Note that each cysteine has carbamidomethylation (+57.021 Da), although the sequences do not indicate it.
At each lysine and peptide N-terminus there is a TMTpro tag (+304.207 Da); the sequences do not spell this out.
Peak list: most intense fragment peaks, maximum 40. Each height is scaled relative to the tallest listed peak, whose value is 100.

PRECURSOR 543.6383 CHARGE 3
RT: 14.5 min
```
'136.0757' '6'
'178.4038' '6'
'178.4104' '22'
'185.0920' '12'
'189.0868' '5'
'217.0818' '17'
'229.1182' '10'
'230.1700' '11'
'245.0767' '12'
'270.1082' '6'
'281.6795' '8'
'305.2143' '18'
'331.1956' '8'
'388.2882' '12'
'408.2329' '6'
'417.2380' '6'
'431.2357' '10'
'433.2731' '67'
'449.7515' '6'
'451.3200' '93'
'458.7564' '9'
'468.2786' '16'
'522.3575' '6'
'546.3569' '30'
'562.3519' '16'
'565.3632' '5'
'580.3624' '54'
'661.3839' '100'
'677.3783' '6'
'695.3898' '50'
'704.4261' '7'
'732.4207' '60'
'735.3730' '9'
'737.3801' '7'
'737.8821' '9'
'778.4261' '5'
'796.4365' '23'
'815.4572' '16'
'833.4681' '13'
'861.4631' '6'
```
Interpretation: QLDATTDEK
Probability: 99%
Molecular formula: C57[13C]14H119N13[15N]4O25 | Precursor error: +1.0 ppm | Matched intensity: 77% | Bonds covered: 8 of 8 | Protein: GRIP and coiled-coil domain-containing protein 2 (GCC2, Q8IWJ2) | Position in protein: 204-212 | Protein's organism: Homo sapiens | Measured neutral mass: 1627.893 Da | Residues whose order the peaks leave open: none
Fragment annotation:
```
'136.0757' '6' [none]
'178.4038' '6' [none]
'178.4104' '22' [none]
'185.0920' '12' [none]
'189.0868' '5' [int. TD-CO]
'217.0818' '17' [int. TD]
'229.1182' '10' [int. LD]
'230.1700' '11' [none]
'245.0767' '12' [int. DE]
'270.1082' '6' [none]
'281.6795' '8' [y2-H2O^2]
'305.2143' '18' [cleaved tag]
'331.1956' '8' [none]
'388.2882' '12' [none]
'408.2329' '6' [none]
'417.2380' '6' [none]
'431.2357' '10' [none]
'433.2731' '67' [b1]
'449.7515' '6' [none]
'451.3200' '93' [y1]
'458.7564' '9' [none]
'468.2786' '16' [none]
'522.3575' '6' [none]
'546.3569' '30' [b2]
'562.3519' '16' [y2-H2O]
'565.3632' '5' [none]
'580.3624' '54' [y2]
'661.3839' '100' [b3]
'677.3783' '6' [y3-H2O]
'695.3898' '50' [y3]
'704.4261' '7' [a4]
'732.4207' '60' [b4]
'735.3730' '9' [none]
'737.3801' '7' [none]
'737.8821' '9' [none]
'778.4261' '5' [y4-H2O]
'796.4365' '23' [y4]
'815.4572' '16' [b5-H2O]
'833.4681' '13' [b5]
'861.4631' '6' [none]
```

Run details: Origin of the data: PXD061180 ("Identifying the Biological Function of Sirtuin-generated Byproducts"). The biological material was derived from Homo sapiens. Sample conditions: strain: HCT116; material: cell lysate; extract: soluble fraction after 48-58 °C heat gradient; multiplexed treatments: water control, O-acetyl-ADP-ribose, ADP-ribose, nicotinamide, NAD, AMP (1 mM each). Proteolysis: trypsin. The peptide ions were fragmented by HCD; the mass spectrometer was Orbitrap Fusion Lumos.